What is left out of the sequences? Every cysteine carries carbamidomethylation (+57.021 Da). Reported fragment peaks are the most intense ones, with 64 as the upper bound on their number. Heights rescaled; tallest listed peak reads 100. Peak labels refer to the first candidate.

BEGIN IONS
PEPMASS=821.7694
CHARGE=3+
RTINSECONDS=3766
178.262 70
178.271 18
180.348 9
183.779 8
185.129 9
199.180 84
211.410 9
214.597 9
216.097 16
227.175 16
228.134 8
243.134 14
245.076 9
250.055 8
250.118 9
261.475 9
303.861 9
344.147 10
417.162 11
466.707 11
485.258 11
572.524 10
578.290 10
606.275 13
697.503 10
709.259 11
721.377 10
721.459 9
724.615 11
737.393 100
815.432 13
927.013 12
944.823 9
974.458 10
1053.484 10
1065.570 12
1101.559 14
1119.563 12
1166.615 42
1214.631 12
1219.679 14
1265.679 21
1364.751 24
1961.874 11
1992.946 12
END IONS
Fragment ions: 185.129 int. AI; 199.180 a2; 216.097 int. TN; 227.175 b2; 228.134 int. VQ; 243.134 int. IE; 245.076 int. DE; 344.147 int. DEV; 417.162 int. EESA; 485.258 b4; 737.393 y6; 1065.570 y9; 1166.615 y10; 1265.679 y11; 1364.751 y12
Potential peptides:
#1 LIEESAIDEVVVTNTIPHEVQK (fairly confident, 90%)
Chemical formula: C108H179N27O38
Calculated monoisotopic mass: 2462.2904 Da
Error: -1.6 ppm
Intensity explained: 50%
Cleavages seen: 7 of 21
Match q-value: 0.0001
Order not fixed by the main ion series: S5-V10, N14-I16, P17-K22

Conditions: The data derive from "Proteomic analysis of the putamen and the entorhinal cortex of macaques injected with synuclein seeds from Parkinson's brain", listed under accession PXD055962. The sample: organism: Papio (baboon). Proteins were cut into peptides with trypsin. Mass spectrometer: Orbitrap Fusion Lumos. Fragmentation method: HCD.